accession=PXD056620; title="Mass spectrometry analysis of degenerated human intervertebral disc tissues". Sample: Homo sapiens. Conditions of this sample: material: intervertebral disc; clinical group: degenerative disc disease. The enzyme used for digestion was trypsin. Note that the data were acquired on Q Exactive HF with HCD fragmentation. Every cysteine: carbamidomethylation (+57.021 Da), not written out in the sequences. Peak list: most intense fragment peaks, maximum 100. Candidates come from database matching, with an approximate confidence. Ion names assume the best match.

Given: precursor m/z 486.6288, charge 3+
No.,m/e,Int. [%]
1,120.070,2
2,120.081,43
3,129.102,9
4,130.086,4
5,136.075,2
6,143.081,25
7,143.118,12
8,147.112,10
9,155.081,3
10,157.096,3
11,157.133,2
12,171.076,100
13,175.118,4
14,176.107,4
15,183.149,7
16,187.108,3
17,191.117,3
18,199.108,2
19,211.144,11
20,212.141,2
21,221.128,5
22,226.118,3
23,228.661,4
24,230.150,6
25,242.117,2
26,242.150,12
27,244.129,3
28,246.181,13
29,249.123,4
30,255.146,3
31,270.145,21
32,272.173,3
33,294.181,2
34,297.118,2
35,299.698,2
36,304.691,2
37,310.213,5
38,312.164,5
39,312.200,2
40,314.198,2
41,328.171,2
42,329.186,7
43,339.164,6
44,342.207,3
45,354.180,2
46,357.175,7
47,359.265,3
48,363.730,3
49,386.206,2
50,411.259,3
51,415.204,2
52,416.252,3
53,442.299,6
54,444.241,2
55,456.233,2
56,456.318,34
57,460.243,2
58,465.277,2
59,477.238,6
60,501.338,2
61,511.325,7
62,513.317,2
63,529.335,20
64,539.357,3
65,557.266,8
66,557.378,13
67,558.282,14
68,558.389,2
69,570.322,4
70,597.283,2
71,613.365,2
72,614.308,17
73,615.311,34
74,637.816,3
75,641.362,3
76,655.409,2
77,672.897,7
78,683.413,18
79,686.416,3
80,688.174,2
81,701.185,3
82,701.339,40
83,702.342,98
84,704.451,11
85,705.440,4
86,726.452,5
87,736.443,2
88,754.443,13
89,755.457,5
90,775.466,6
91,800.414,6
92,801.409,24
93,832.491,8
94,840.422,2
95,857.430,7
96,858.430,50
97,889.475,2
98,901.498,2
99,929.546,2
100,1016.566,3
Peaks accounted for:
  147.112 y1 +K
  246.181 y2 +V
  359.265 y3 +L
  456.318 y4 +P
  228.661 y4²⁺
  775.466 y7 +AFT
  832.491 y8 +G
  929.546 y9 +P
  465.277 y9²⁺
  1016.566 y10 +S
  672.897 y13²⁺ +SK[+14.0157]V
  442.299 b4
  529.335 b5 +S
  683.413 b7 +PG
  342.207 b7²⁺
  754.443 b8 +A
  901.498 b9 +F
  129.102 y1-H2O
  130.086 y1-NH3
  539.357 y5-H2O
  686.416 y6-H2O
  511.325 b5-H2O
  304.691 b6-H2O²⁺
  736.443 b8-H2O
  501.338 a5
  655.409 a7
  726.452 a8
  226.118 PGA internal
  310.213 PLV internal
  411.259 TPLV internal
  416.252 SK[+14.0157]VS internal
  120.081 immonium F
Rank 1: ISK[+14.0157]VSPGAFTPLVK, probability 85%
PTMs: methylation on K3
Chemical formula: C69H116N16O18
Backbone bonds with an ion: 11 of 13
Source protein: Decorin (DCN, P07585)
Residues: 117-130
Species: Homo sapiens
Measured neutral mass: 1456.865 Da